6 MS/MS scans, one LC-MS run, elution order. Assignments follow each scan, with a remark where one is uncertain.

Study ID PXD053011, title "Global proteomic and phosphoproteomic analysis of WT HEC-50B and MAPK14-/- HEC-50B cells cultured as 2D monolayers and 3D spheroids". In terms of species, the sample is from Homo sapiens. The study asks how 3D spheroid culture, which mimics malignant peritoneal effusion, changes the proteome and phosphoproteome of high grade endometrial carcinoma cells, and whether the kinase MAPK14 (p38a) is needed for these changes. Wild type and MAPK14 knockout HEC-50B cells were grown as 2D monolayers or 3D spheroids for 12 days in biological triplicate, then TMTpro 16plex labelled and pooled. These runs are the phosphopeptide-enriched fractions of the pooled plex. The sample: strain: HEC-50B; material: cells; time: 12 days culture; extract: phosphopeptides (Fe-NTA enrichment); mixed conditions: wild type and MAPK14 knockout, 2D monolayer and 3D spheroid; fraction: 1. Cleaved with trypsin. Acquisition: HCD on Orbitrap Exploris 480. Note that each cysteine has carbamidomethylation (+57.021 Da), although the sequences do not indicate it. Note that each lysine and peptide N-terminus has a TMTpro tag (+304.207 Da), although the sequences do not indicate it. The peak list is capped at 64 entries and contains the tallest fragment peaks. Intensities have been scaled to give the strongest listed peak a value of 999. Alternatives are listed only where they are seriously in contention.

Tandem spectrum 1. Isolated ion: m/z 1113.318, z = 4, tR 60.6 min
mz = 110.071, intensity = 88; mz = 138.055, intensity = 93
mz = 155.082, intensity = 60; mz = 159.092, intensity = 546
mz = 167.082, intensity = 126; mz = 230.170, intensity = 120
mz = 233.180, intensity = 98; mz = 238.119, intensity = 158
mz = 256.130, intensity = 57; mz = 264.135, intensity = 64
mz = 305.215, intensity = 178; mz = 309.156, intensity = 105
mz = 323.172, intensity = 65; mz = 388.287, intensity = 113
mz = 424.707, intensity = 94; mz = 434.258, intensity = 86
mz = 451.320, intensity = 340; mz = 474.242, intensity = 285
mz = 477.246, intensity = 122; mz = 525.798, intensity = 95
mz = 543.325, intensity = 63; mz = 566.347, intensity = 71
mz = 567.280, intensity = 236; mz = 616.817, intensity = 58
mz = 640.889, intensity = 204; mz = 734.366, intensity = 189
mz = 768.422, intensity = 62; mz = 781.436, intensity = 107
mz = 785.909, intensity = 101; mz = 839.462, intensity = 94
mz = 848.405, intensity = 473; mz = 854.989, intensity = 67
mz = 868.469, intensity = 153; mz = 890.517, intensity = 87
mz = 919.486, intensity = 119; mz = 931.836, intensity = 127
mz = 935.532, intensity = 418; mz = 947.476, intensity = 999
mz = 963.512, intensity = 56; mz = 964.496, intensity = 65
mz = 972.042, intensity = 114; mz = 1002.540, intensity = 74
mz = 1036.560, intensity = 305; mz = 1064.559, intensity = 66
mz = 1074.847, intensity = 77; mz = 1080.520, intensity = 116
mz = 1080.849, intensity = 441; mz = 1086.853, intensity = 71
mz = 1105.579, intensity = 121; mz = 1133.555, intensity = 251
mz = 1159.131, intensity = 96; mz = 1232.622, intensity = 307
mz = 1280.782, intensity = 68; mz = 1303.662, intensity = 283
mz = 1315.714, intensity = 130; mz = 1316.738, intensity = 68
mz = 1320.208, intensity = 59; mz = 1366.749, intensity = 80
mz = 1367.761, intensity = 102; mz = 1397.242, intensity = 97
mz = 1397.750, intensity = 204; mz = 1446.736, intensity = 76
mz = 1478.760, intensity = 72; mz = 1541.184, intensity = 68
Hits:
  ENGENVWVAPSAPGPGPAPCTGGPKPLS[Phospho]PASSQDK at M+1 (90%)
Calculated monoisotopic mass: 4448.2294 Da
Identified fragments:
mz = 110.071, intensity = 88, label = unassigned; mz = 138.055, intensity = 93, label = unassigned
mz = 155.082, intensity = 60, label = int PG; mz = 159.092, intensity = 546, label = imm. W
mz = 167.082, intensity = 126, label = unassigned; mz = 230.170, intensity = 120, label = unassigned
mz = 233.180, intensity = 98, label = unassigned; mz = 238.119, intensity = 158, label = int APS-H2O
mz = 256.130, intensity = 57, label = int APS; mz = 264.135, intensity = 64, label = unassigned
mz = 305.215, intensity = 178, label = intact tag; mz = 309.156, intensity = 105, label = int PGPG
mz = 323.172, intensity = 65, label = int APGP; mz = 388.287, intensity = 113, label = unassigned
mz = 424.707, intensity = 94, label = unassigned; mz = 434.258, intensity = 86, label = b1
mz = 451.320, intensity = 340, label = y1; mz = 474.242, intensity = 285, label = unassigned
mz = 477.246, intensity = 122, label = int PGPGPA; mz = 525.798, intensity = 95, label = unassigned
mz = 543.325, intensity = 63, label = unassigned; mz = 566.347, intensity = 71, label = y2
mz = 567.280, intensity = 236, label = unassigned; mz = 616.817, intensity = 58, label = unassigned
mz = 640.889, intensity = 204, label = unassigned; mz = 734.366, intensity = 189, label = b4
mz = 768.422, intensity = 62, label = unassigned; mz = 781.436, intensity = 107, label = y4
mz = 785.909, intensity = 101, label = unassigned; mz = 839.462, intensity = 94, label = unassigned
mz = 848.405, intensity = 473, label = b5; mz = 854.989, intensity = 67, label = unassigned
mz = 868.469, intensity = 153, label = y5; mz = 890.517, intensity = 87, label = unassigned
mz = 919.486, intensity = 119, label = a6; mz = 931.836, intensity = 127, label = unassigned
mz = 935.532, intensity = 418, label = unassigned; mz = 947.476, intensity = 999, label = b6
mz = 963.512, intensity = 56, label = y12-NH3^2; mz = 964.496, intensity = 65, label = y23^3
mz = 972.042, intensity = 114, label = unassigned; mz = 1002.540, intensity = 74, label = unassigned
mz = 1036.560, intensity = 305, label = y7; mz = 1064.559, intensity = 66, label = unassigned
mz = 1074.847, intensity = 77, label = unassigned; mz = 1080.520, intensity = 116, label = unassigned
mz = 1080.849, intensity = 441, label = unassigned; mz = 1086.853, intensity = 71, label = unassigned
mz = 1105.579, intensity = 121, label = y8-H3PO4; mz = 1133.555, intensity = 251, label = b7
mz = 1159.131, intensity = 96, label = y17-H3PO4^2; mz = 1232.622, intensity = 307, label = b8
mz = 1280.782, intensity = 68, label = unassigned; mz = 1303.662, intensity = 283, label = b9
mz = 1315.714, intensity = 130, label = y10-H3PO4; mz = 1316.738, intensity = 68, label = unassigned
mz = 1320.208, intensity = 59, label = y21-H3PO4^2; mz = 1366.749, intensity = 80, label = unassigned
mz = 1367.761, intensity = 102, label = unassigned; mz = 1397.242, intensity = 97, label = y23-H3PO4^2
mz = 1397.750, intensity = 204, label = y23-H3PO4^2 M+1; mz = 1446.736, intensity = 76, label = unassigned
mz = 1478.760, intensity = 72, label = unassigned; mz = 1541.184, intensity = 68, label = unassigned

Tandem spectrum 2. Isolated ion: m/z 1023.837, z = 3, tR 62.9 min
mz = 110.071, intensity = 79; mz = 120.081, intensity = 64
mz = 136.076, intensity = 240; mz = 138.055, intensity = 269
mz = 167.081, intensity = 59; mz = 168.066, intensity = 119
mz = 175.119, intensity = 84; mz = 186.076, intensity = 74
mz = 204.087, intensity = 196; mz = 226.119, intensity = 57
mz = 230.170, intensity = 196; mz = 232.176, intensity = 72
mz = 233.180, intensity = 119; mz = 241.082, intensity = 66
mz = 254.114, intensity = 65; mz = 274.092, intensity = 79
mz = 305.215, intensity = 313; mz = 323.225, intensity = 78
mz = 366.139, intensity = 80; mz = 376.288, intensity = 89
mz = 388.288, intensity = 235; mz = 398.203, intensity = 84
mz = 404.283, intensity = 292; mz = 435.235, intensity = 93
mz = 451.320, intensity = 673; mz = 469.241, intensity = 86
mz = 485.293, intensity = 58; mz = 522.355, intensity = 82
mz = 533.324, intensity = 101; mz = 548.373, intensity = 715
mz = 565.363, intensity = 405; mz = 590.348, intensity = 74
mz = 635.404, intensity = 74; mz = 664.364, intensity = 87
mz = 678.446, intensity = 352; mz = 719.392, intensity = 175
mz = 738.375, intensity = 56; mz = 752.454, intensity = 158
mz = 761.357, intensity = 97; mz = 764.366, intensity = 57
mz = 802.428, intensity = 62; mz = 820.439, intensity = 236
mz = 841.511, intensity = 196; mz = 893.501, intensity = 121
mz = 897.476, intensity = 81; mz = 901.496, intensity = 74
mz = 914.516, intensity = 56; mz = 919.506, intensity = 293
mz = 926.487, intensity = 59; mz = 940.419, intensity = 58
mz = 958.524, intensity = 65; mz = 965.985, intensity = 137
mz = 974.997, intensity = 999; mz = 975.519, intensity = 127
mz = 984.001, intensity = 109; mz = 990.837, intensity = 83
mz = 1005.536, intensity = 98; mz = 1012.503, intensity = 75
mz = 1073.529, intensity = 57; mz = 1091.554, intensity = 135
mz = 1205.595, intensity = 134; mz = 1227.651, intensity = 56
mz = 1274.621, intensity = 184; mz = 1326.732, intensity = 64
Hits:
  VGEETVGDNS[Phospho]PSSVVEEQYLNK at M+1 (75%)
  VGEETVGDNSPS[Phospho]SVVEEQYLNK at M+1 (10%)
  VGEETVGDNSPSS[Phospho]VVEEQYLNK at M+1 (10%)
Too few site-determining ions to place the modification firmly.
Protein: Transcription factor TFIIIB component B'' homolog (BDP1, A6H8Y1)
Identified fragments (best match):
mz = 110.071, intensity = 79, label = unassigned; mz = 120.081, intensity = 64, label = unassigned
mz = 136.076, intensity = 240, label = imm. Y; mz = 138.055, intensity = 269, label = unassigned
mz = 167.081, intensity = 59, label = unassigned; mz = 168.066, intensity = 119, label = unassigned
mz = 175.119, intensity = 84, label = unassigned; mz = 186.076, intensity = 74, label = unassigned
mz = 204.087, intensity = 196, label = unassigned; mz = 226.119, intensity = 57, label = unassigned
mz = 230.170, intensity = 196, label = unassigned; mz = 232.176, intensity = 72, label = unassigned
mz = 233.180, intensity = 119, label = unassigned; mz = 241.082, intensity = 66, label = unassigned
mz = 254.114, intensity = 65, label = unassigned; mz = 274.092, intensity = 79, label = unassigned
mz = 305.215, intensity = 313, label = intact tag; mz = 323.225, intensity = 78, label = unassigned
mz = 366.139, intensity = 80, label = unassigned; mz = 376.288, intensity = 89, label = a1
mz = 388.288, intensity = 235, label = unassigned; mz = 398.203, intensity = 84, label = unassigned
mz = 404.283, intensity = 292, label = b1; mz = 435.235, intensity = 93, label = unassigned
mz = 451.320, intensity = 673, label = y1; mz = 469.241, intensity = 86, label = unassigned
mz = 485.293, intensity = 58, label = y5^2; mz = 522.355, intensity = 82, label = unassigned
mz = 533.324, intensity = 101, label = unassigned; mz = 548.373, intensity = 715, label = unassigned
mz = 565.363, intensity = 405, label = y2; mz = 590.348, intensity = 74, label = b3
mz = 635.404, intensity = 74, label = unassigned; mz = 664.364, intensity = 87, label = unassigned
mz = 678.446, intensity = 352, label = y3; mz = 719.392, intensity = 175, label = b4
mz = 738.375, intensity = 56, label = unassigned; mz = 752.454, intensity = 158, label = unassigned
mz = 761.357, intensity = 97, label = unassigned; mz = 764.366, intensity = 57, label = unassigned
mz = 802.428, intensity = 62, label = b5-H2O; mz = 820.439, intensity = 236, label = b5
mz = 841.511, intensity = 196, label = y4; mz = 893.501, intensity = 121, label = unassigned
mz = 897.476, intensity = 81, label = unassigned; mz = 901.496, intensity = 74, label = b6-H2O
mz = 914.516, intensity = 56, label = unassigned; mz = 919.506, intensity = 293, label = b6
mz = 926.487, intensity = 59, label = unassigned; mz = 940.419, intensity = 58, label = unassigned
mz = 958.524, intensity = 65, label = b7-H2O; mz = 965.985, intensity = 137, label = unassigned
mz = 974.997, intensity = 999, label = unassigned; mz = 975.519, intensity = 127, label = unassigned
mz = 984.001, intensity = 109, label = unassigned; mz = 990.837, intensity = 83, label = prec-H3PO4^3
mz = 1005.536, intensity = 98, label = unassigned; mz = 1012.503, intensity = 75, label = unassigned
mz = 1073.529, intensity = 57, label = unassigned; mz = 1091.554, intensity = 135, label = b8
mz = 1205.595, intensity = 134, label = b9; mz = 1227.651, intensity = 56, label = y7
mz = 1274.621, intensity = 184, label = b10-H3PO4; mz = 1326.732, intensity = 64, label = y8

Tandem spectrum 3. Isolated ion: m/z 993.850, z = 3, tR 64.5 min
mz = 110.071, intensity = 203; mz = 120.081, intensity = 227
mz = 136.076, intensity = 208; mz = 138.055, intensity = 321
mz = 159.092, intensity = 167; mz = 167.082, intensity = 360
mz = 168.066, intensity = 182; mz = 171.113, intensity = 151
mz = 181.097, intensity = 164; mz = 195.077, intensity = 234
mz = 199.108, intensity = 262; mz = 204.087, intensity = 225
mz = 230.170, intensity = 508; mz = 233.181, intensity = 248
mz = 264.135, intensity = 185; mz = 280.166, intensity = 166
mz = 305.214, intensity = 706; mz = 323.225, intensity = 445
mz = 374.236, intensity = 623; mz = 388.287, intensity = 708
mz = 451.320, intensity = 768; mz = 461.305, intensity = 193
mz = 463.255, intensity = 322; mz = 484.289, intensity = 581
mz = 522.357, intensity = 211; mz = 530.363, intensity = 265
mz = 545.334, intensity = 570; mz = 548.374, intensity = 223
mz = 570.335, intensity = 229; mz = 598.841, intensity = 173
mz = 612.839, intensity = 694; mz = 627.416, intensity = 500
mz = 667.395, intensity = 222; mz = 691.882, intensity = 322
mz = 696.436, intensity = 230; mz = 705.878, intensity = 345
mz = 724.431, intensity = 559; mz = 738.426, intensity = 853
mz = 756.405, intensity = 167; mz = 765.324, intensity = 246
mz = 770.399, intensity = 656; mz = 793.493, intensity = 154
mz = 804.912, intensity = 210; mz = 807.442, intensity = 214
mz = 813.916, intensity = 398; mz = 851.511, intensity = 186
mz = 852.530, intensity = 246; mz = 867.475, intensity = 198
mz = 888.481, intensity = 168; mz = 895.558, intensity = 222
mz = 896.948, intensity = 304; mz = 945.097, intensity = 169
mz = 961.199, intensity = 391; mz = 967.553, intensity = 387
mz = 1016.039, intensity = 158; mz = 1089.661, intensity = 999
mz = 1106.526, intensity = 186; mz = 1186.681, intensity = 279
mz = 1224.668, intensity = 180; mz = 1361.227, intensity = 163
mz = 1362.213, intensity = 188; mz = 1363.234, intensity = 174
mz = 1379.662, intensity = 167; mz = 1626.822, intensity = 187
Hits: no peptide assigned

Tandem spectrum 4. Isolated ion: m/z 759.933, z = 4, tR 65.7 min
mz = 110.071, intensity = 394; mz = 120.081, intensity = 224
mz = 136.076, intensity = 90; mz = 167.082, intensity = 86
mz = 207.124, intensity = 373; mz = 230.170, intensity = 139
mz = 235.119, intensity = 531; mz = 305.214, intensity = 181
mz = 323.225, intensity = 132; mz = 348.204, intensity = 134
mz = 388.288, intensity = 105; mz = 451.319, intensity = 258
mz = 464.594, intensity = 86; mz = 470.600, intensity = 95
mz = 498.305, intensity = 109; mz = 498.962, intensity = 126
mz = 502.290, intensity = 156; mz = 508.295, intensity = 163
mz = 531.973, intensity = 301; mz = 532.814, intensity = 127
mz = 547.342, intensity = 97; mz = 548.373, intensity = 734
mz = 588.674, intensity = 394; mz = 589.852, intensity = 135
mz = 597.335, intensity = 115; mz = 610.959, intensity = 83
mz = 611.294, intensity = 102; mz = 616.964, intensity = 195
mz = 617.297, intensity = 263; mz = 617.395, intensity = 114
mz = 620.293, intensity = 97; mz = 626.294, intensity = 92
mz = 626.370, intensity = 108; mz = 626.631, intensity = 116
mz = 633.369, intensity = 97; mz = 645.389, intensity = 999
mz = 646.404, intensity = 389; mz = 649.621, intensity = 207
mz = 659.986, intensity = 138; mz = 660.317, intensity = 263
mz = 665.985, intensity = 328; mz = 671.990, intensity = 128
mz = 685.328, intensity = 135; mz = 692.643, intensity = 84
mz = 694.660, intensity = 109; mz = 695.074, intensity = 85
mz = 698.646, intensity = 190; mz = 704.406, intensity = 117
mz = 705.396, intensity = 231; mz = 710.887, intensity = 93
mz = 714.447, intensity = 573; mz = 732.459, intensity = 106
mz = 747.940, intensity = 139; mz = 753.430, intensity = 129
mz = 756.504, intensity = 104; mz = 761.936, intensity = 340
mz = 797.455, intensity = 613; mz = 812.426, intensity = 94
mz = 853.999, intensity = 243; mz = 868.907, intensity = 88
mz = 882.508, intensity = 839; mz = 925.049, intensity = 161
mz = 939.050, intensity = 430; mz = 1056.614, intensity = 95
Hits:
  RVPVPTSHSGSLALGLPHLPS[Phospho]PK at M+1 (99%)
Calculated monoisotopic mass: 3034.6978 Da
Protein: Coiled-coil domain-containing protein 28B (CCDC28B, Q9BUN5)
Identified fragments:
mz = 110.071, intensity = 394, label = imm. H; mz = 120.081, intensity = 224, label = unassigned
mz = 136.076, intensity = 90, label = unassigned; mz = 167.082, intensity = 86, label = unassigned
mz = 207.124, intensity = 373, label = int PH-CO; mz = 230.170, intensity = 139, label = unassigned
mz = 235.119, intensity = 531, label = int PH; mz = 305.214, intensity = 181, label = intact tag
mz = 323.225, intensity = 132, label = unassigned; mz = 348.204, intensity = 134, label = int LPH
mz = 388.288, intensity = 105, label = unassigned; mz = 451.319, intensity = 258, label = y1
mz = 464.594, intensity = 86, label = unassigned; mz = 470.600, intensity = 95, label = b11^3
mz = 498.305, intensity = 109, label = unassigned; mz = 498.962, intensity = 126, label = unassigned
mz = 502.290, intensity = 156, label = unassigned; mz = 508.295, intensity = 163, label = b12^3
mz = 531.973, intensity = 301, label = b13^3; mz = 532.814, intensity = 127, label = unassigned
mz = 547.342, intensity = 97, label = unassigned; mz = 548.373, intensity = 734, label = y2
mz = 588.674, intensity = 394, label = b15^3; mz = 589.852, intensity = 135, label = b8^2
mz = 597.335, intensity = 115, label = unassigned; mz = 610.959, intensity = 83, label = unassigned
mz = 611.294, intensity = 102, label = unassigned; mz = 616.964, intensity = 195, label = unassigned
mz = 617.297, intensity = 263, label = unassigned; mz = 617.395, intensity = 114, label = y3-H3PO4
mz = 620.293, intensity = 97, label = unassigned; mz = 626.294, intensity = 92, label = unassigned
mz = 626.370, intensity = 108, label = b16^3; mz = 626.631, intensity = 116, label = unassigned
mz = 633.369, intensity = 97, label = b9^2; mz = 645.389, intensity = 999, label = unassigned
mz = 646.404, intensity = 389, label = unassigned; mz = 649.621, intensity = 207, label = unassigned
mz = 659.986, intensity = 138, label = unassigned; mz = 660.317, intensity = 263, label = unassigned
mz = 665.985, intensity = 328, label = unassigned; mz = 671.990, intensity = 128, label = unassigned
mz = 685.328, intensity = 135, label = unassigned; mz = 692.643, intensity = 84, label = unassigned
mz = 694.660, intensity = 109, label = unassigned; mz = 695.074, intensity = 85, label = unassigned
mz = 698.646, intensity = 190, label = unassigned; mz = 704.406, intensity = 117, label = b18^3
mz = 705.396, intensity = 231, label = b11^2; mz = 710.887, intensity = 93, label = unassigned
mz = 714.447, intensity = 573, label = y4-H3PO4; mz = 732.459, intensity = 106, label = unassigned
mz = 747.940, intensity = 139, label = unassigned; mz = 753.430, intensity = 129, label = b12-NH3^2
mz = 756.504, intensity = 104, label = b4; mz = 761.936, intensity = 340, label = b12^2
mz = 797.455, intensity = 613, label = b13^2; mz = 812.426, intensity = 94, label = y4
mz = 853.999, intensity = 243, label = b14^2; mz = 868.907, intensity = 88, label = unassigned
mz = 882.508, intensity = 839, label = b15^2; mz = 925.049, intensity = 161, label = unassigned
mz = 939.050, intensity = 430, label = b16^2; mz = 1056.614, intensity = 95, label = unassigned

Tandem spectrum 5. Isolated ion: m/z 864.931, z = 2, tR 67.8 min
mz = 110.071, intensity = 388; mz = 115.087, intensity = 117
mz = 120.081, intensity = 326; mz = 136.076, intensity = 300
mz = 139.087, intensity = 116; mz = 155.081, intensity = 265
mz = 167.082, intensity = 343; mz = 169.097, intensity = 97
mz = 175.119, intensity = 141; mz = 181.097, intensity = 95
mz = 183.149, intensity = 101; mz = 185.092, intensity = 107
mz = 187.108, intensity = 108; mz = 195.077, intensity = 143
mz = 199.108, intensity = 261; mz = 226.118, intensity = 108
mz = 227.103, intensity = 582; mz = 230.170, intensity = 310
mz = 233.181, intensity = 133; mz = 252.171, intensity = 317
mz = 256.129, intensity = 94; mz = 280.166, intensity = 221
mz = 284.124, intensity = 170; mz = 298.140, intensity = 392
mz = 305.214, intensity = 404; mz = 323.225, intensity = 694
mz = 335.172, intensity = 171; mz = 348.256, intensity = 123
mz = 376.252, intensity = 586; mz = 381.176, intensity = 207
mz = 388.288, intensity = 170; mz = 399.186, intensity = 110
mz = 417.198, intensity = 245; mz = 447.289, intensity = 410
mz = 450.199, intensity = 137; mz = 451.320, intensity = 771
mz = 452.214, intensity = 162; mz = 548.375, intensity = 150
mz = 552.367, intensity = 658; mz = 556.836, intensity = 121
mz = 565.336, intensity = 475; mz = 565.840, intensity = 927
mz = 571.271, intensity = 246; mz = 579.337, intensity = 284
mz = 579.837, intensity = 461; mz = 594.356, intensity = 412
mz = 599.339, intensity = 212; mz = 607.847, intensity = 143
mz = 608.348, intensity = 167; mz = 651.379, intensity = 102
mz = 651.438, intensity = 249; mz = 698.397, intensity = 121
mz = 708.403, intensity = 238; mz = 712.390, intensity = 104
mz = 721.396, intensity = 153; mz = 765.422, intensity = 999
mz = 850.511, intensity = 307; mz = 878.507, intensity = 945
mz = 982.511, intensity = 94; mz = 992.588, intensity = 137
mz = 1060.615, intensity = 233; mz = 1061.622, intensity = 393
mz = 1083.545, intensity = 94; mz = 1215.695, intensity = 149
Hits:
  AAFGGGLLS[Phospho]PGPEAT (99%)
Calculated monoisotopic mass: 1727.8456 Da
Protein: Transcription factor RelB (RELB, Q01201)
Identified fragments:
mz = 110.071, intensity = 388, label = unassigned; mz = 115.087, intensity = 117, label = unassigned
mz = 120.081, intensity = 326, label = imm. F; mz = 136.076, intensity = 300, label = unassigned
mz = 139.087, intensity = 116, label = unassigned; mz = 155.081, intensity = 265, label = unassigned
mz = 167.082, intensity = 343, label = unassigned; mz = 169.097, intensity = 97, label = unassigned
mz = 175.119, intensity = 141, label = unassigned; mz = 181.097, intensity = 95, label = unassigned
mz = 183.149, intensity = 101, label = unassigned; mz = 185.092, intensity = 107, label = unassigned
mz = 187.108, intensity = 108, label = unassigned; mz = 195.077, intensity = 143, label = unassigned
mz = 199.108, intensity = 261, label = unassigned; mz = 226.118, intensity = 108, label = unassigned
mz = 227.103, intensity = 582, label = unassigned; mz = 230.170, intensity = 310, label = unassigned
mz = 233.181, intensity = 133, label = unassigned; mz = 252.171, intensity = 317, label = unassigned
mz = 256.129, intensity = 94, label = unassigned; mz = 280.166, intensity = 221, label = unassigned
mz = 284.124, intensity = 170, label = int GPE; mz = 298.140, intensity = 392, label = int PEA
mz = 305.214, intensity = 404, label = intact tag; mz = 323.225, intensity = 694, label = unassigned
mz = 335.172, intensity = 171, label = unassigned; mz = 348.256, intensity = 123, label = a1
mz = 376.252, intensity = 586, label = b1; mz = 381.176, intensity = 207, label = int PGPE
mz = 388.288, intensity = 170, label = unassigned; mz = 399.186, intensity = 110, label = y4-H2O
mz = 417.198, intensity = 245, label = y4; mz = 447.289, intensity = 410, label = b2
mz = 450.199, intensity = 137, label = unassigned; mz = 451.320, intensity = 771, label = unassigned
mz = 452.214, intensity = 162, label = int PGPEA; mz = 548.375, intensity = 150, label = unassigned
mz = 552.367, intensity = 658, label = unassigned; mz = 556.836, intensity = 121, label = unassigned
mz = 565.336, intensity = 475, label = unassigned; mz = 565.840, intensity = 927, label = unassigned
mz = 571.271, intensity = 246, label = y6; mz = 579.337, intensity = 284, label = unassigned
mz = 579.837, intensity = 461, label = unassigned; mz = 594.356, intensity = 412, label = b3
mz = 599.339, intensity = 212, label = unassigned; mz = 607.847, intensity = 143, label = unassigned
mz = 608.348, intensity = 167, label = unassigned; mz = 651.379, intensity = 102, label = b4
mz = 651.438, intensity = 249, label = unassigned; mz = 698.397, intensity = 121, label = unassigned
mz = 708.403, intensity = 238, label = b5; mz = 712.390, intensity = 104, label = unassigned
mz = 721.396, intensity = 153, label = unassigned; mz = 765.422, intensity = 999, label = b6
mz = 850.511, intensity = 307, label = a7; mz = 878.507, intensity = 945, label = b7
mz = 982.511, intensity = 94, label = unassigned; mz = 992.588, intensity = 137, label = unassigned
mz = 1060.615, intensity = 233, label = b9-H3PO4; mz = 1061.622, intensity = 393, label = unassigned
mz = 1083.545, intensity = 94, label = unassigned; mz = 1215.695, intensity = 149, label = unassigned

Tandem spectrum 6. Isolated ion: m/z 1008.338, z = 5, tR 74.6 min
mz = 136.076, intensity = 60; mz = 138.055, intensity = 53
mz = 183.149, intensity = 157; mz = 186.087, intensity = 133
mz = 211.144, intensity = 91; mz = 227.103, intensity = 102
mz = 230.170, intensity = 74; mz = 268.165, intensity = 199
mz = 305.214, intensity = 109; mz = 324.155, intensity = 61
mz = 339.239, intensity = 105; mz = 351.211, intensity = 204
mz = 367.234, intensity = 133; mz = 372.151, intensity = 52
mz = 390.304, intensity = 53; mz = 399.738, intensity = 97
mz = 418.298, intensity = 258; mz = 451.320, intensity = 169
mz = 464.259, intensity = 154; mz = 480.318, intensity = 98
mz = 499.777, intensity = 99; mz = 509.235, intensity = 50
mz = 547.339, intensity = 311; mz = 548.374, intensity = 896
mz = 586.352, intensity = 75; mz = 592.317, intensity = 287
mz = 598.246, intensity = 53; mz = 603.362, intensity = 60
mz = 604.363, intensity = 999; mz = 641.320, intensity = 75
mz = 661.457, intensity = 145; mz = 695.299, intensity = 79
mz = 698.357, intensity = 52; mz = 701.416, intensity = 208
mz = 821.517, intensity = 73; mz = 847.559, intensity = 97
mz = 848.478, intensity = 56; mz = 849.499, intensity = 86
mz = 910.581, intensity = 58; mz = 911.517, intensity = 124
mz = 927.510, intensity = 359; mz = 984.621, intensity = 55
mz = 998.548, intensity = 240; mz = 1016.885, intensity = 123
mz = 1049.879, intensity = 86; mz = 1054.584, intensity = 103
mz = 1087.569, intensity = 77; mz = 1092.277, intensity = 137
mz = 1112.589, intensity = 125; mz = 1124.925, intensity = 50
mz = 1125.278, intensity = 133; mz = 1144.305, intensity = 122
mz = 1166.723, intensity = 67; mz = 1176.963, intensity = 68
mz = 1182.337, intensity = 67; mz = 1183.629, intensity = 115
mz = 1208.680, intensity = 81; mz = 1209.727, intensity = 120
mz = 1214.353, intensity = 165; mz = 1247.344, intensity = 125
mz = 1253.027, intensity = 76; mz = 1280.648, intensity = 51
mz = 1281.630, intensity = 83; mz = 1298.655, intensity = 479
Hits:
  LEGPPEANADPLGVLINS[Phospho]DSESDKEEKPQHSVIPK at M+1 (35%)
  LEGPPEANADPLGVLINSDS[Phospho]ESDKEEKPQHSVIPK at M+1 (30%)
  LEGPPEANADPLGVLINSDSES[Phospho]DKEEKPQHSVIPK at M+1 (25%)
  LEGPPEANADPLGVLIN[Deamidated]S[Phospho]DSESDKEEKPQHSVIPK (10%)
Protein: FMR1-interacting protein NUFIP1 (NUFIP1, Q9UHK0)
Identified fragments (best match):
mz = 136.076, intensity = 60, label = unassigned; mz = 138.055, intensity = 53, label = unassigned
mz = 183.149, intensity = 157, label = int PL-CO; mz = 186.087, intensity = 133, label = int AN
mz = 211.144, intensity = 91, label = int PL; mz = 227.103, intensity = 102, label = int PE
mz = 230.170, intensity = 74, label = unassigned; mz = 268.165, intensity = 199, label = int PLG
mz = 305.214, intensity = 109, label = intact tag; mz = 324.155, intensity = 61, label = int PPE
mz = 339.239, intensity = 105, label = unassigned; mz = 351.211, intensity = 204, label = unassigned
mz = 367.234, intensity = 133, label = int PLGV; mz = 372.151, intensity = 52, label = int ANAD
mz = 390.304, intensity = 53, label = a1; mz = 399.738, intensity = 97, label = unassigned
mz = 418.298, intensity = 258, label = b1; mz = 451.320, intensity = 169, label = y1
mz = 464.259, intensity = 154, label = unassigned; mz = 480.318, intensity = 98, label = int PLGVL
mz = 499.777, intensity = 99, label = unassigned; mz = 509.235, intensity = 50, label = int PPEAN
mz = 547.339, intensity = 311, label = b2; mz = 548.374, intensity = 896, label = y2
mz = 586.352, intensity = 75, label = b3-H2O; mz = 592.317, intensity = 287, label = unassigned
mz = 598.246, intensity = 53, label = int PEANAD; mz = 603.362, intensity = 60, label = unassigned
mz = 604.363, intensity = 999, label = b3; mz = 641.320, intensity = 75, label = unassigned
mz = 661.457, intensity = 145, label = y3; mz = 695.299, intensity = 79, label = unassigned
mz = 698.357, intensity = 52, label = unassigned; mz = 701.416, intensity = 208, label = b4
mz = 821.517, intensity = 73, label = y9^2; mz = 847.559, intensity = 97, label = y5
mz = 848.478, intensity = 56, label = unassigned; mz = 849.499, intensity = 86, label = unassigned
mz = 910.581, intensity = 58, label = unassigned; mz = 911.517, intensity = 124, label = unassigned
mz = 927.510, intensity = 359, label = b6; mz = 984.621, intensity = 55, label = y6
mz = 998.548, intensity = 240, label = b7; mz = 1016.885, intensity = 123, label = unassigned
mz = 1049.879, intensity = 86, label = unassigned; mz = 1054.584, intensity = 103, label = unassigned
mz = 1087.569, intensity = 77, label = unassigned; mz = 1092.277, intensity = 137, label = unassigned
mz = 1112.589, intensity = 125, label = b8; mz = 1124.925, intensity = 50, label = y21^3
mz = 1125.278, intensity = 133, label = unassigned; mz = 1144.305, intensity = 122, label = unassigned
mz = 1166.723, intensity = 67, label = unassigned; mz = 1176.963, intensity = 68, label = y23^3
mz = 1182.337, intensity = 67, label = unassigned; mz = 1183.629, intensity = 115, label = b9
mz = 1208.680, intensity = 81, label = unassigned; mz = 1209.727, intensity = 120, label = y8
mz = 1214.353, intensity = 165, label = unassigned; mz = 1247.344, intensity = 125, label = unassigned
mz = 1253.027, intensity = 76, label = unassigned; mz = 1280.648, intensity = 51, label = b10-H2O
mz = 1281.630, intensity = 83, label = b10-NH3; mz = 1298.655, intensity = 479, label = b10